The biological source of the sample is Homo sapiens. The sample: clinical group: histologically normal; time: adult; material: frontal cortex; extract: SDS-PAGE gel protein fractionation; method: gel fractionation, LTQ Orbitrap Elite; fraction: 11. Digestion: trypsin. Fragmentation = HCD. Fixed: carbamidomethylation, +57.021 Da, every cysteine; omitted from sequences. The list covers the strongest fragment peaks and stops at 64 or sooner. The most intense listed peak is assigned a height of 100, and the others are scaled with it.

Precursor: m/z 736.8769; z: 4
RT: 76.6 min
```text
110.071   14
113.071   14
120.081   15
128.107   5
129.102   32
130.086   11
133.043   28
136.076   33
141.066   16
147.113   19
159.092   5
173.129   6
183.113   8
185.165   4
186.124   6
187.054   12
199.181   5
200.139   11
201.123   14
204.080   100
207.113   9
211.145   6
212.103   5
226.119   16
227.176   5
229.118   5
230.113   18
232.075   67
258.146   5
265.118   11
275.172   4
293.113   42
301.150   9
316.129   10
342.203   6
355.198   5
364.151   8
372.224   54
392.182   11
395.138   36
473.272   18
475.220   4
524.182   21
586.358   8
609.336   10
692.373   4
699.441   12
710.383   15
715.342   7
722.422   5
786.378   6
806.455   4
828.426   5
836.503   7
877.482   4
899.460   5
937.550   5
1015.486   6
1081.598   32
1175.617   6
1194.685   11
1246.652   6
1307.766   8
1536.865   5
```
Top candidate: CAYEVTQAN[Deamidated]GKWEVLIGSTHILTPQK, fairly confident, 85%; else CAYEVTQ[Deamidated]ANGKWEVLIGSTHILTPQK, doubtful, 15%
Same sequence; the site is what is uncertain.
Bond coverage: 14 of 25
Peak assignments (top candidate):
immonium H: 110.07
y1-18: 129.10
y1-17: 130.09
a1: 133.04
immonium Y: 136.08
y1: 147.11
immonium W: 159.09
internal-VT-28: 173.13
internal-VT-18: 183.11
internal-GK: 186.12
internal-LI-28: 199.18
internal-VT: 201.12
a2: 204.08
internal-TQ-18: 212.10
internal-PQ: 226.12
internal-LI: 227.18
internal-EV: 229.12
internal-TQ: 230.11
b2: 232.08
y2-17: 258.15
internal-YE-28: 265.12
y2: 275.17
internal-YE: 293.11
internal-TQA: 301.15
internal-WE: 316.13
internal-EVL: 342.20
y3-17: 355.20
internal-AYE: 364.15
y3: 372.22
internal-YEV: 392.18
b3: 395.14
y4: 473.27
b4: 524.18
y5: 586.36
y6: 699.44
y7: 836.50
y8: 937.55
y10: 1081.60
y11: 1194.69
y12: 1307.77